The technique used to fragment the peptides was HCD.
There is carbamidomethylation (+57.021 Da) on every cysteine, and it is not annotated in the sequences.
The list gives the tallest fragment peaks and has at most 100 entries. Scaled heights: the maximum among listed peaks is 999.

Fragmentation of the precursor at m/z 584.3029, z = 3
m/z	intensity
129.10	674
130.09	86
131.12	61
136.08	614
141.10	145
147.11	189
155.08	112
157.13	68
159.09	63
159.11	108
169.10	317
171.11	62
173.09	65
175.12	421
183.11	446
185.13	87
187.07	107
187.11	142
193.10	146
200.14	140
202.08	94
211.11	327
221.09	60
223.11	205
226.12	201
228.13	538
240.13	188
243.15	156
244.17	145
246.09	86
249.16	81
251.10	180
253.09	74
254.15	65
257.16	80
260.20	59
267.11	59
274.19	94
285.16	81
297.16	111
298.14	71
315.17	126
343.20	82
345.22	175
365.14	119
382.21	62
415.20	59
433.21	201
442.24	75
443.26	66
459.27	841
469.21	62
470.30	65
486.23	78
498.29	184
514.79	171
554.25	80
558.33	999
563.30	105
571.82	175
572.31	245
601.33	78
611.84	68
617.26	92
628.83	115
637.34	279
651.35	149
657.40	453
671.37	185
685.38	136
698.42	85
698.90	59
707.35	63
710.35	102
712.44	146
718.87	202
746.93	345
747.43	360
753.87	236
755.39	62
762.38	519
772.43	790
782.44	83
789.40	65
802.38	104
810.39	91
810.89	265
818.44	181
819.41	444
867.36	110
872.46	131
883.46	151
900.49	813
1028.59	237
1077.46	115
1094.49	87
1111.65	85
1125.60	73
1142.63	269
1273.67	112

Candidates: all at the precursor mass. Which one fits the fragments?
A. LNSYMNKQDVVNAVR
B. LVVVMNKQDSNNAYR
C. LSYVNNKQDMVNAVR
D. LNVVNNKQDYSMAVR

A, which is LNSYMNKQDVVNAVR.

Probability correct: 99%
Peak annotations: 558.33 y5, 459.27 y4, 900.49 y8, 772.43 y7, 136.08 immonium Y, 228.13 b2, 762.38 y13 2+, 657.40 y6, 819.41 y14 2+, 175.12 y1, 211.11 b2-NH3, 637.34 y11 2+, 1142.63 y10, 810.89 y14-NH3 2+, 1028.59 y9, 753.87 y13-NH3 2+, 223.11 SY-CO internal, 718.87 y12 2+, 251.10 SY internal, 345.22 y3, 571.82 y10 2+, 514.79 y9 2+, 243.15 NK internal, 883.46 y8-NH3, 200.14 a2, 315.17 b3, 365.14 NSY internal, 628.83 y11-NH3 2+, 1077.46 b9-NH3, 1273.67 y11, 297.16 b3-H2O, 563.30 y10-NH3 2+, 710.35 y12-NH3 2+, 274.19 y2, 202.08 NS internal, 810.39 y14-H2O 2+, 1094.49 b9, 246.09 MN internal, 285.16 VNA internal, 257.16 y2-NH3, 486.23 NKQD internal, 442.24 y4-NH3, 1125.60 y10-NH3, 298.14 b3-NH3, 171.11 AV internal